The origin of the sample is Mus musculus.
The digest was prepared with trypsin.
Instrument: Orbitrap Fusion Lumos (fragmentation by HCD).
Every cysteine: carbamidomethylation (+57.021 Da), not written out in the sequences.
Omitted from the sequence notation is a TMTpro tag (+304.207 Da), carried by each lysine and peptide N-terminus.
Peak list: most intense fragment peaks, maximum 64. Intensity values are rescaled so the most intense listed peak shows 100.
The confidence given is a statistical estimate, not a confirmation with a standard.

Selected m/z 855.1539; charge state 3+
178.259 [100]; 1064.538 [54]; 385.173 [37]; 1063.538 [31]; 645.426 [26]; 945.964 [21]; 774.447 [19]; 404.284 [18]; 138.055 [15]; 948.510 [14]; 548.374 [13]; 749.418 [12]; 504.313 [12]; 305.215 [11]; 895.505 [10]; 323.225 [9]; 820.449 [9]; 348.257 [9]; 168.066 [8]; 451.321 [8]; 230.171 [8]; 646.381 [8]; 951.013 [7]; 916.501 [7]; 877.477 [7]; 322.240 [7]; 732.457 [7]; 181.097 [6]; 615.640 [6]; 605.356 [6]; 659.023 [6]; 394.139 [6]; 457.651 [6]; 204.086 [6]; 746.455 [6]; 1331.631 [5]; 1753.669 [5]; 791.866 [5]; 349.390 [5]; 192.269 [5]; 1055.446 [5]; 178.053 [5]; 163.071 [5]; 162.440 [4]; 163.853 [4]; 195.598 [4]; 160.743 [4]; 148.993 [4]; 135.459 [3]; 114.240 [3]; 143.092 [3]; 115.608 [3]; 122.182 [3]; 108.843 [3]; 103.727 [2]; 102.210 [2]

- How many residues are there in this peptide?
  It contains 15 residues.

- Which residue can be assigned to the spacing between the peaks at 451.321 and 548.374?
  For a gap of 97.053, the match is proline (P), with residue mass 97.053.

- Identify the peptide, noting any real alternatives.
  {"VNQQPNANDKNSPPK": "99%"}

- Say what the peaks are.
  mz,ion
451.321,y1
548.374,y2
645.426,y3
732.457,y4
895.505,y11^2+
404.284,b1
646.381,b3
774.447,b4
916.501,b11^2+
951.013,b12-H2O^2+
746.455,a4
305.215,whole tag

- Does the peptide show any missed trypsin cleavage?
  Yes: after K10 (1 in all).